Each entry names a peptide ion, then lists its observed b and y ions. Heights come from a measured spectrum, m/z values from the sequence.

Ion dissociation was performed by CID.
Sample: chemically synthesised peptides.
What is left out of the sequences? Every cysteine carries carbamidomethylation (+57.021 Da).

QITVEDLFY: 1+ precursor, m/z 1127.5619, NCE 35
442.266 50 b4
557.261 30 y4
571.309 100 b5
686.336 210 b6
785.372 40 y6
799.420 430 b7
886.419 100 y7
946.488 999 b8

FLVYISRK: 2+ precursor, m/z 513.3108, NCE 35
261.160 649 b2
303.214 40 y2
333.700 40 y5++
360.228 190 b3
383.235 819 y6++
390.246 250 y3
440.258 200 b7++
503.330 539 y4
523.292 40 b4
636.376 50 b5
666.393 999 y5
723.408 20 b6
765.462 869 y6
878.546 50 y7
879.509 130 b7

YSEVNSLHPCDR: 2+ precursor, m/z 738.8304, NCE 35
290.146 20 y2
380.145 40 b3
399.190 20 y6++
450.177 40 y3
479.214 60 b4
499.727 20 y8++
547.229 999 y4
549.261 110 y9++
593.257 40 b5
594.261 30 b10++
613.783 110 y10++
651.775 20 b11++
657.299 70 y11++
680.289 60 b6
684.288 440 y5
793.373 40 b7
797.372 70 y6
884.404 170 y7
930.432 589 b8
998.447 180 y8
1027.484 10 b9
1097.516 20 y9
1187.515 20 b10
1302.542 100 b11

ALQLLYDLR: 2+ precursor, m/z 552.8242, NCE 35
175.119 30 y1
185.128 60 b2
288.203 220 y2
313.187 250 b3
340.192 10 y5++
403.230 280 y3
426.271 270 b4
460.764 490 y7++
517.306 20 y8++
539.355 759 b5
566.293 999 y4
679.377 450 y5
702.419 200 b6
792.461 470 y6
817.445 90 b7
920.520 160 y7
930.529 60 b8

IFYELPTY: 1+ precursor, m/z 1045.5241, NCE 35
380.182 240 y3
424.223 40 b3
493.266 80 y4
553.266 619 b4
622.308 40 y5
666.350 999 b5
763.403 80 b6
785.372 70 y6
864.450 120 b7

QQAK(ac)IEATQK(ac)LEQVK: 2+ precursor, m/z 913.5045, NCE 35
328.162 130 b3
374.240 80 y3
498.267 50 b4
503.282 240 y4
605.825 20 b10++
611.351 110 b5
616.366 190 y5
662.367 10 b11++
726.888 20 b12++
740.394 90 b6
749.927 70 y12++
785.446 60 y13++
786.472 230 y6
790.918 20 b13++
811.431 70 b7
840.452 240 b14++
849.475 40 y14++
1015.578 380 y8
1040.537 50 b9
1086.615 460 y9
1210.643 60 b10
1215.658 999 y10
1323.727 130 b11
1328.742 529 y11
1452.769 80 b12
1498.848 90 y12
1569.885 130 y13
1580.828 60 b13
1679.896 50 b14

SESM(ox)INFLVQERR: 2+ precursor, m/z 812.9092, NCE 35
304.114 22 b3
331.220 311 y2
400.741 33 y6++
451.149 44 b4
460.263 44 y3
474.275 44 y7++
531.296 44 y8++
564.233 44 b5
587.838 44 y9++
588.321 78 y4
661.356 33 y10++
678.276 44 b6
687.390 55 y5
704.872 999 y11++
725.853 33 b12++
769.393 122 y12++
800.474 55 y6
825.345 22 b7
938.429 44 b8
947.542 33 y7
1037.497 67 b9
1061.585 33 y8
1165.556 22 b10
1294.598 111 b11
1450.699 133 b12

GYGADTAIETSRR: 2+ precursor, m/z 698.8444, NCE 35
221.092 10 b2
278.114 30 b3
381.217 30 y6++
416.735 40 y7++
418.252 20 y3
464.178 20 b5
467.259 999 y8++
519.300 90 y4
524.773 40 y9++
560.291 20 y10++
565.225 10 b6
588.802 120 y11++
636.262 20 b7
648.342 40 y5
670.334 10 y12++
749.346 10 b8
761.426 20 y6
832.464 20 y7
878.389 20 b9
933.511 20 y8
1048.538 10 y9
1222.570 90 b12

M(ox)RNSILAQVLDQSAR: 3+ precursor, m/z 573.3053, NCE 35
175.119 20 y1
246.156 80 y2
333.188 90 y3
345.182 30 y6++
366.197 20 b6++
394.717 60 y7++
401.716 90 b7++
458.746 60 y8++
461.247 160 y4
465.745 250 b8++
494.265 50 y9++
515.279 999 b9++
550.807 40 y10++
618.303 50 b5
629.335 80 b11++
689.358 539 y6
693.364 190 b12++
707.886 150 y13++
731.387 60 b6
736.880 250 b13++
772.398 80 b14++
788.426 120 y7
802.424 50 b7
916.485 40 y8
930.483 60 b8
987.522 10 y9
1029.551 30 b9

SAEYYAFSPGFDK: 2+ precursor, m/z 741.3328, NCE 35
262.140 30 y2
288.119 70 b3
409.208 20 y3
451.182 120 b4
466.230 20 y4
516.245 10 y9++
563.282 799 y5
597.777 60 y10++
614.246 240 b5
650.314 999 y6
662.298 170 y11++
685.283 340 b6
697.817 20 y12++
797.383 659 y7
832.351 509 b7
868.420 689 y8
919.383 400 b8
1031.483 519 y9
1073.457 30 b10
1194.547 200 y10
1220.526 100 b11
1323.589 30 y11
1335.553 40 b12

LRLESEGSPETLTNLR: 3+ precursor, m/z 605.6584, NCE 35
288.203 40 y2
359.216 20 y6++
393.211 20 b7++
402.246 140 y3
436.727 130 b8++
472.264 999 y8++
485.254 30 b9++
503.294 509 y4
512.319 20 b4
515.780 40 y9++
544.291 40 y10++
549.775 170 b10++
599.351 30 b5
616.378 150 y5
656.841 360 b12++
707.365 150 b13++
717.425 180 y6
728.394 60 b6
764.386 90 b14++
785.415 50 b7
820.928 60 b15++
846.468 60 y7
872.447 839 b8
943.521 150 y8
1098.543 30 b10

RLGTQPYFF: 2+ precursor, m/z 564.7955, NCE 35
166.086 60 y1
313.155 290 y2
327.214 10 b3
408.722 100 b7++
428.262 30 b4
476.218 20 y3
482.256 999 b8++
556.320 599 b5
573.271 270 y4
653.373 20 b6
701.329 20 y5
816.436 390 b7
963.505 340 b8

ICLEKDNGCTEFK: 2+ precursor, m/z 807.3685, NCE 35
274.122 113 b2
294.181 113 y2
371.165 75 y6++
387.206 38 b3
423.224 57 y3
465.721 19 b8++
485.700 19 y8++
516.249 132 b4
524.271 94 y4
549.748 75 y9++
596.260 75 b10++
614.269 189 y10++
644.344 75 b5
660.782 189 b11++
670.811 245 y11++
684.302 999 y5
734.316 207 b12++
741.324 245 y6
750.827 528 y12++
759.371 207 b6
855.367 320 y7
873.413 113 b7
930.435 245 b8
970.393 490 y8
1090.466 75 b9
1098.488 377 y9
1191.513 57 b10
1227.531 207 y10
1320.556 283 b11
1340.615 283 y11
1467.624 57 b12